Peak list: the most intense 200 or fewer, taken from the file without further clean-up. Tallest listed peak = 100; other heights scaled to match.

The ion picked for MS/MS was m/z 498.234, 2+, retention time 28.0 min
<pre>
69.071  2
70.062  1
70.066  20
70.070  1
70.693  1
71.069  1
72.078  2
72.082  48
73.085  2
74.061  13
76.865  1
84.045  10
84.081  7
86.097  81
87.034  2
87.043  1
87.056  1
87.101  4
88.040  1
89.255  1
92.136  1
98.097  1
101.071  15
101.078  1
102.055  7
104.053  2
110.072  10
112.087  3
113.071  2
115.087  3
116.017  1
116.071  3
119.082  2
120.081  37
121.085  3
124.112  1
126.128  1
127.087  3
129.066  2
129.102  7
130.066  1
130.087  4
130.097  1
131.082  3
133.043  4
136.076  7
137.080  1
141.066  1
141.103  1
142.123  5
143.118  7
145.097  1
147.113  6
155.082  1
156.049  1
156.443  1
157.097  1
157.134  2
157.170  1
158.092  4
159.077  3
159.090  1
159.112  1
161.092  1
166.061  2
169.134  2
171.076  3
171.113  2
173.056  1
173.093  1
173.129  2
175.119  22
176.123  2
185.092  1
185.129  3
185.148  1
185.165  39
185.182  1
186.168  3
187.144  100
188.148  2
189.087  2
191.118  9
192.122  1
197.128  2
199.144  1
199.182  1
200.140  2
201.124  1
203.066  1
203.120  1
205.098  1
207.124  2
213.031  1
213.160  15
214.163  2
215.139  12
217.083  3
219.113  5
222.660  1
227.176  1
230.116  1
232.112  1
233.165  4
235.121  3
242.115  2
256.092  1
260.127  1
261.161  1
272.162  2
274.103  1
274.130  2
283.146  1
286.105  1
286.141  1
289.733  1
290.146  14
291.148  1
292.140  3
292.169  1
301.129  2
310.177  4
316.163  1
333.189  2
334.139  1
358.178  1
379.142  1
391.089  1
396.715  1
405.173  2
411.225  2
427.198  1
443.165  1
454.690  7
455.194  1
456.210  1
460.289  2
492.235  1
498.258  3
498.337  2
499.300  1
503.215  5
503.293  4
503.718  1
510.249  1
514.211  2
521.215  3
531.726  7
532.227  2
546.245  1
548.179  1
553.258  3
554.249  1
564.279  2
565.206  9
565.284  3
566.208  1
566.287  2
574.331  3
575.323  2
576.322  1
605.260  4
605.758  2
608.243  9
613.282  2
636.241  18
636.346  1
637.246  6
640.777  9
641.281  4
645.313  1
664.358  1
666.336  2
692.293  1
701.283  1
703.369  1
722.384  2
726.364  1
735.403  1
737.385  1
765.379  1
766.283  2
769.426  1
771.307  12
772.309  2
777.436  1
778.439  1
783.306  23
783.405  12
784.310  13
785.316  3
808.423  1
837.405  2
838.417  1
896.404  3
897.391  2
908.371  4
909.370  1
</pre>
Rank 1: VLFAC[Carbamidomethyl]DDR
P(correct): 99%
Next best: n/a
Modifications: carbamidomethylation on C5
Formula: C42H66N12O14S
Calculated mass: 994.4542 Da
Bonds covered: 6 of 7
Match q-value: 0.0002
Order not fixed by the main ion series: V1-L2
Peak assignments: 72.08 [imm. V] | 73.09 [imm. V M+1] | 86.10 [imm. L/I] | 88.04 [imm. D] | 112.09 [imm. R-NH3] | 120.08 [imm. F] | 121.09 [imm. F M+1] | 133.04 [imm. C(cam)] | 158.09 [y1-NH3] | 175.12 [y1] | 176.12 [y1 M+1] | 185.17 [a2] | 186.17 [a2 M+1] | 191.12 [internal-FA-CO] | 192.12 [internal-FA-CO M+1] | 213.16 [b2] | 214.16 [b2 M+1] | 219.11 [internal-FA] | 233.17 [internal-LF-CO] | 261.16 [internal-LF] | 274.10 [y4-H2O^2+] | 290.15 [y2] | 291.15 [y2 M+1] | 379.14 [internal-FAC[Carbamidomethyl]] | 405.17 [y3] | 548.18 [y4-NH3] | 565.21 [y4] | 566.21 [y4 M+1] | 636.24 [y5] | 637.25 [y5 M+1] | 766.28 [y6-NH3] | 783.31 [y6] | 784.31 [y6 M+1] | 785.32 [y6 M+2]

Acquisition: Enzymatic digestion was performed using trypsin. Precursors were fragmented using HCD.